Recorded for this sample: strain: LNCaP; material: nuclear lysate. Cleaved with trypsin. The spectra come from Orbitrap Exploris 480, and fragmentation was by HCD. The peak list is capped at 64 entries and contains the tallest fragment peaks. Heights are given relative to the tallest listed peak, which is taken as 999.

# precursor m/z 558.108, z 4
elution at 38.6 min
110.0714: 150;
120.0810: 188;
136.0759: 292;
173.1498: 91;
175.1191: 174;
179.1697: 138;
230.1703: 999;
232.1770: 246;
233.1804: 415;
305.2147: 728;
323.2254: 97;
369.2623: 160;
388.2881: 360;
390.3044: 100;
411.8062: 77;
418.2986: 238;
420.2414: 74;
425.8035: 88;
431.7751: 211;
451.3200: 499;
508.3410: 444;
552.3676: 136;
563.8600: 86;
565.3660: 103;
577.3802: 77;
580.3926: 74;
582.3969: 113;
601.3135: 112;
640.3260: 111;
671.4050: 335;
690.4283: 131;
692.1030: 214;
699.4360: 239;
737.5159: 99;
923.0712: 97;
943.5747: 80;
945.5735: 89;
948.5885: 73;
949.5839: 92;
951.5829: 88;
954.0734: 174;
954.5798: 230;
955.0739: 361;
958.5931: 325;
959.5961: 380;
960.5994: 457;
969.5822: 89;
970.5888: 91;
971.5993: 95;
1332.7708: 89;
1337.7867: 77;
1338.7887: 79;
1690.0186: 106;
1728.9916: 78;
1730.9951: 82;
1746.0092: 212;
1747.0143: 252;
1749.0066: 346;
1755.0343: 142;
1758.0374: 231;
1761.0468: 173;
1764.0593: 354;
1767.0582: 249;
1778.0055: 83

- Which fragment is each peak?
  whole tag: 305.2147
y1: 451.3200
y2: 508.3410
y3: 671.4050
Y immonium: 136.0759
F immonium: 120.0810
b1²⁺: 369.2623
b1: 737.5159
b2²⁺: 425.8035
b4²⁺: 563.8600

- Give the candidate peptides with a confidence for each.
  [TMTpro]-K[TMTpro]LFEK[TMTpro]YGK[TMTpro] 0.99

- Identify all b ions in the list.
  b1, b2 and b4.

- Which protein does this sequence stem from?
  Non-POU domain-containing octamer-binding protein (NONO, Q15233), residues 92 to 99.

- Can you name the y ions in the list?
  y1, y2 and y3.

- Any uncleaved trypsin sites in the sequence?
  Yes, 2; the enzyme did not cut after K1 and K5.